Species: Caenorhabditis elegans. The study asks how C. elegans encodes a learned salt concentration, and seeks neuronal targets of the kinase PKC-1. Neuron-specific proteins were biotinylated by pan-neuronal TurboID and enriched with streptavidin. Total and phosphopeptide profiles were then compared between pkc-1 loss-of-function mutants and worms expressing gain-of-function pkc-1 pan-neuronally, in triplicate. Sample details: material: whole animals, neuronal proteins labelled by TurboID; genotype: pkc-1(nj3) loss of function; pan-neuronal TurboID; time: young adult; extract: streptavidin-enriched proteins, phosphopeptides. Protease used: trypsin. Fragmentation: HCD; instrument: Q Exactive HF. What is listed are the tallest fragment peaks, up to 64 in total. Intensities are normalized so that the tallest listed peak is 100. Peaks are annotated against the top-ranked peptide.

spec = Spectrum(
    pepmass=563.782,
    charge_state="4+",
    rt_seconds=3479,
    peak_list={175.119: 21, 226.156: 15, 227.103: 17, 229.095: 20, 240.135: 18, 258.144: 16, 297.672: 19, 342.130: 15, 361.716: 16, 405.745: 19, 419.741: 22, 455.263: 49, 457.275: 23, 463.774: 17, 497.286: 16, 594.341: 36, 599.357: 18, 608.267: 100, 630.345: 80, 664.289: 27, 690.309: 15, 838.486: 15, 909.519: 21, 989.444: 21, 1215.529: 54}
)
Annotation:
y10^2	608.267
y5	630.345
y10	1215.529
b10^2	455.263
b4	457.275
b9^2	419.741
y8	989.444
b10	909.519
b2-H2O	240.135
int. PE	227.103
b2	258.144
int. KP	226.156
b9	838.486
int. PED	342.130
Sequence: KEAKPAAAAAQPEDDEPKEEK - 90%
Modifications: none; Theoretical neutral mass: 2251.0968 Da; Matched intensity: 67%; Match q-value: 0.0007; Source protein: Probable elongation factor 1-gamma (eef-1G, P54412); Taxon: Caenorhabditis elegans; Order not shown by the fragments: K1-E2, A3-K4, P5-A9, P12-E13, D14-E16, P17-K21